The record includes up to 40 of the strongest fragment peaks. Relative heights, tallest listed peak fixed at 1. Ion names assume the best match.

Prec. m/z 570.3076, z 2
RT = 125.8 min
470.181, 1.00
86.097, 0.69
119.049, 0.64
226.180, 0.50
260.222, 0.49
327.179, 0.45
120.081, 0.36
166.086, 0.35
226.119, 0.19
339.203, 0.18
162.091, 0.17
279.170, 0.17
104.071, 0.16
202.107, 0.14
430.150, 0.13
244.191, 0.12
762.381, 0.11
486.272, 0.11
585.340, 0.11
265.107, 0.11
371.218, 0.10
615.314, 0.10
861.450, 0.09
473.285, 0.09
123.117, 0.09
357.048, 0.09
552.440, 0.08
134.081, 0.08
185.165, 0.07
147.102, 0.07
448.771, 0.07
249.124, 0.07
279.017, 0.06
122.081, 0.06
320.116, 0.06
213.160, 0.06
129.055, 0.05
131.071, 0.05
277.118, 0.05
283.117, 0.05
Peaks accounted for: {"Imm-L/I": 86.097, "Imm-F": 120.081, "y1": 166.086, "a2": 249.124, "b2": 277.118, "y2": 279.170, "internal PQI": 339.203, "internal PQIF": 486.272, "internal PQIFV": 585.340, "b5": 615.314, "b6": 762.381, "b7": 861.450}
Candidate sequences:
1) FEPQIFVIF (90%)
Theoretical neutral mass: 1138.6063 Da
Precursor error: -4.9 ppm
Intensity explained: 31%

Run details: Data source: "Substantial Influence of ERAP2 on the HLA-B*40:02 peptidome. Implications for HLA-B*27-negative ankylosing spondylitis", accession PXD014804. The biological source of the sample is Homo sapiens. No enzymatic digestion preceded the measurement of these peptides. Precursors were fragmented using HCD; instrument: Q Exactive.